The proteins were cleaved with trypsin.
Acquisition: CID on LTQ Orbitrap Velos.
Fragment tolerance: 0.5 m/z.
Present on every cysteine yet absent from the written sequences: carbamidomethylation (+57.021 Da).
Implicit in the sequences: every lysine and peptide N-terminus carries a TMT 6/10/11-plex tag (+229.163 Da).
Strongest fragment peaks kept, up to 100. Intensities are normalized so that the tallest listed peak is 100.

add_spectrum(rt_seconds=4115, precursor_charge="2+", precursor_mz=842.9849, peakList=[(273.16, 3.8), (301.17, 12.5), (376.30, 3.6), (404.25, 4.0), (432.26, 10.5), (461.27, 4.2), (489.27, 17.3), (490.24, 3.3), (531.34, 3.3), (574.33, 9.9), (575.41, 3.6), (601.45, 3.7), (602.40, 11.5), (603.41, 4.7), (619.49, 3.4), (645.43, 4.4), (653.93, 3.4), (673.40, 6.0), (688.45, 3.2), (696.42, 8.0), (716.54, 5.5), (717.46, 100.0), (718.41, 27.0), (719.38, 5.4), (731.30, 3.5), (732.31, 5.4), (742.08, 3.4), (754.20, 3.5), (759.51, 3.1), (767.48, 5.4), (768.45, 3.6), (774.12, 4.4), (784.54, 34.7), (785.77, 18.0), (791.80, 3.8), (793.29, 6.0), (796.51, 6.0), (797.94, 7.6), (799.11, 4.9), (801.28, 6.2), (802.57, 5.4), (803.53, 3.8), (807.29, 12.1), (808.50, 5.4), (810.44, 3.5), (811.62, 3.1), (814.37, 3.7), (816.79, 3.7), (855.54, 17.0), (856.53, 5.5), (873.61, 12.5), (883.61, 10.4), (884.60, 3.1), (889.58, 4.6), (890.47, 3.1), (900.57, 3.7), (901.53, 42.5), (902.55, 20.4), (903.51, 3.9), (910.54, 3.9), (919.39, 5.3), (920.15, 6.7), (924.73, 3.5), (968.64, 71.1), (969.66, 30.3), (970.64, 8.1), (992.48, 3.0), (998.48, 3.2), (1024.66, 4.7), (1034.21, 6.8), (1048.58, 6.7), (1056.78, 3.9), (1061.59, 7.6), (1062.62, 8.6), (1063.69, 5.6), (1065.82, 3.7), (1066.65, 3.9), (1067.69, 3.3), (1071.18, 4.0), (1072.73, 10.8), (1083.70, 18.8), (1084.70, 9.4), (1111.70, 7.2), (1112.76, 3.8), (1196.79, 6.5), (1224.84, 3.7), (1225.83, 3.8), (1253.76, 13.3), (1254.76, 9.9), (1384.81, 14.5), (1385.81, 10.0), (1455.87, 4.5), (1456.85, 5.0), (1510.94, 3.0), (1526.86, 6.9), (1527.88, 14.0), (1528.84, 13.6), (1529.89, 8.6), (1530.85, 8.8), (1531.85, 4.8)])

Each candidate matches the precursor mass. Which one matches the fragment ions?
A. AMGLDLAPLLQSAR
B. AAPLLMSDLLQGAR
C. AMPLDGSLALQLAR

A, namely AMGLDLAPLLQSAR.

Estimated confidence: 99%
Identified fragments: 273.16 a1, 301.17 b1, 404.25 a2, 432.26 b2, 489.27 b3, 490.24 b3 M+1, 574.33 y5, 575.41 y5 M+1, 602.40 b4, 603.41 b4 M+1, 717.46 b5, 718.41 b5 M+1, 767.48 y7-NH3, 784.54 y7, 802.57 a6, 855.54 y8, 856.53 y8 M+1, 883.61 b7-H2O, 884.60 b7-H2O M+1, 901.53 b7, 902.55 b7 M+1, 968.64 y9, 969.66 y9 M+1, 1066.65 y10-NH3, 1067.69 y10-NH3 M+1, 1083.70 y10, 1084.70 y10 M+1, 1111.70 b9, 1112.76 b9 M+1, 1224.84 b10, 1253.76 y12, 1254.76 y12 M+1, 1384.81 y13, 1385.81 y13 M+1, 1510.94 b13